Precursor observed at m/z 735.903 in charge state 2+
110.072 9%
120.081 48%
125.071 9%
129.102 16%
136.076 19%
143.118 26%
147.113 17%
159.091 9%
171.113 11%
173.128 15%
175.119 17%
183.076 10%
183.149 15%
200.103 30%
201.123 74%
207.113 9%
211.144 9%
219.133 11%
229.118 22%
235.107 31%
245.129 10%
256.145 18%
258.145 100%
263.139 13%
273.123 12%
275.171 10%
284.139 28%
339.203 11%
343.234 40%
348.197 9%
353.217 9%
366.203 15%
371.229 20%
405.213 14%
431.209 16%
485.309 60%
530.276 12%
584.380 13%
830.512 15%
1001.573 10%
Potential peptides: {"DLEPWFVVPLQK": 0.99}
PTMs: none
Elemental formula: C72H107N15O18
Monoisotopic mass: 1469.7919 Da
Matched intensity: 61%
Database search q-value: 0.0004
Measured neutral mass: 1469.791 Da
Order taken from the database: D1-L2, E3-W5, F6-V7, P9-L10
What each peak is: 147.113 (y1+), 275.171 (y2+), 485.309 (y4+), 584.380 (y5+), 830.512 (y7+), 229.118 (b2+), 129.102 (y1-H2O+), 258.145 (y2-NH3+), 371.229 (y3-NH3+), 201.123 (a2+), 183.149 (int PL-CO), 211.144 (int PL), 256.145 (int PW-CO), 284.139 (int PW), 339.203 (int PLQ), 431.209 (int PWF), 530.276 (int PWFV), 120.081 (imm. F), 159.091 (imm. W)

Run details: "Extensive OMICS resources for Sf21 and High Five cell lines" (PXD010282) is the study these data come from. The study's record names Spodoptera frugiperda and Trichoplusia ni. The sample: strain: Sf21; material: cells; extract: tryptic peptides, high pH reversed-phase prefractionated; method: MaxQuant Andromeda peak list, HCD FTMS. Digestion of the proteins employed trypsin. Processing: isotope clusters collapsed and converted to charge 1; other peaks left as measured.